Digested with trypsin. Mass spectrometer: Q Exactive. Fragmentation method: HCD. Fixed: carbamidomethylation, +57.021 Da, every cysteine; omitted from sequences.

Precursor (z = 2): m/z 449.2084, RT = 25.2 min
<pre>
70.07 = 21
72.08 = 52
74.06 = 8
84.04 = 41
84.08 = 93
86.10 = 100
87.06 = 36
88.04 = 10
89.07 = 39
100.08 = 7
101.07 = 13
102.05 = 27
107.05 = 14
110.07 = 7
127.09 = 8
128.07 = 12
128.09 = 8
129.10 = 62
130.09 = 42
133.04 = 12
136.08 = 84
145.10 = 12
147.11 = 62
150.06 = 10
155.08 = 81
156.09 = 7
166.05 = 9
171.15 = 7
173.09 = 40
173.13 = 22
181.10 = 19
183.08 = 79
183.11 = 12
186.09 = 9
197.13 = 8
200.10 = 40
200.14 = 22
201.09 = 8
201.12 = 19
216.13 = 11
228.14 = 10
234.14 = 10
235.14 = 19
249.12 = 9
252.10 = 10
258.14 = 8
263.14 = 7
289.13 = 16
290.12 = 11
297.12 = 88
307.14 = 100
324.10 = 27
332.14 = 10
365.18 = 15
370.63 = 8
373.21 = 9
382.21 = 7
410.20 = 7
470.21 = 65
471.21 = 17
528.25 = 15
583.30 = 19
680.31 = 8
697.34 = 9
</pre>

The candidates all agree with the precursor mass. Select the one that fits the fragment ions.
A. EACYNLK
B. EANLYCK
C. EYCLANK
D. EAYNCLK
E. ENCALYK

Select B (EANLYCK).

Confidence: almost certain, 99%
What each peak is: y(1) 147.11; y(2) 307.14; y(3) 470.21; y(4) 583.30; y(5) 697.34; b(2) 201.09; y(1)-18 129.10; y(1)-17 130.09; y(2)-18 289.13; y(2)-17 290.12; y(5)-17 680.31; b(2)-18 183.08; b(3)-18 297.12; b(4)-18 410.20; a(1) 102.05; a(2) 173.09; int(AN) 186.09; int(NL-28) 200.14; int(NL) 228.14; imm E-18 84.04; imm K-17 84.08; imm L/I 86.10; imm N 87.06; imm C(cam) 133.04; imm Y 136.08